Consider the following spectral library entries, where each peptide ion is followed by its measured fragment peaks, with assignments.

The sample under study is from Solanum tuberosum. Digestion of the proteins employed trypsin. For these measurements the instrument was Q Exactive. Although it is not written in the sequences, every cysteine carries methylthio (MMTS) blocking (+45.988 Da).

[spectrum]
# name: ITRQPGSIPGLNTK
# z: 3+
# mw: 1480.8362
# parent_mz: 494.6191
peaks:
mass=629.362, height=9999 = y6
mass=129.102, height=5654 = y1-H2O
mass=740.405, height=5600 = b7
mass=722.393, height=4433 = b7-H2O
mass=315.185, height=3674 = y6++
mass=532.310, height=3112 = y5
mass=825.494, height=2927 = a8
mass=120.082, height=2768
mass=712.410, height=2502 = a7
mass=155.086, height=2346
mass=143.117, height=2326
mass=331.169, height=2209
mass=171.103, height=1883
mass=169.131, height=1821
mass=362.203, height=1731 = y3
mass=147.113, height=1689 = y1
mass=173.114, height=1586
mass=382.209, height=1565 = internal PGLN
mass=187.116, height=1538
mass=230.122, height=1522
mass=611.351, height=1483 = y6-H2O
mass=499.298, height=1412 = b4
mass=130.082, height=1368
mass=263.089, height=1227
mass=410.714, height=1186
mass=268.162, height=1157
mass=820.420, height=1151
mass=197.127, height=1139 = b2-H2O
mass=110.073, height=1104
mass=248.159, height=1095 = y2
mass=226.139, height=1086
mass=345.172, height=1035 = y3-NH3
mass=853.489, height=1005 = b8
mass=371.242, height=972 = b3
mass=215.136, height=907 = b2
mass=653.371, height=896 = b6
mass=475.280, height=878
mass=235.093, height=868
mass=279.171, height=822
mass=465.239, height=817
Confidence in the match: 99%

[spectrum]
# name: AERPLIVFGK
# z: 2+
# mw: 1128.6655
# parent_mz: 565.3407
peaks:
mass=129.101, height=9999 = y1-H2O
mass=120.082, height=9008 = imm(F)
mass=204.134, height=6811 = y2
mass=147.111, height=6323 = y1
mass=779.477, height=5297 = b7
mass=680.409, height=5288 = b6
mass=130.085, height=4519 = y1-NH3
mass=351.203, height=4021 = y3
mass=100.112, height=3652
mass=751.482, height=3537 = a7
mass=173.122, height=3503
mass=101.082, height=3227
mass=157.124, height=2888
mass=318.182, height=2822
mass=898.552, height=2534 = a8
mass=186.125, height=2445 = y2-H2O
mass=247.125, height=2384
mass=102.055, height=2339 = imm(E)
mass=185.137, height=2085
mass=645.365, height=2074
mass=183.138, height=2023
mass=567.325, height=2016 = b5
mass=652.410, height=2002 = a6
mass=201.110, height=1979
mass=926.547, height=1950 = b8
mass=219.133, height=1843
mass=357.188, height=1655 = b3
mass=231.113, height=1634
mass=983.568, height=1483 = b9
mass=110.073, height=1443
mass=175.105, height=1421
mass=136.077, height=1258
mass=884.509, height=1236
mass=205.092, height=1197
mass=261.158, height=1195
mass=244.133, height=1139
mass=530.334, height=1137
mass=211.138, height=1110
mass=259.117, height=1075
mass=187.115, height=1038
Confidence in the match: 99%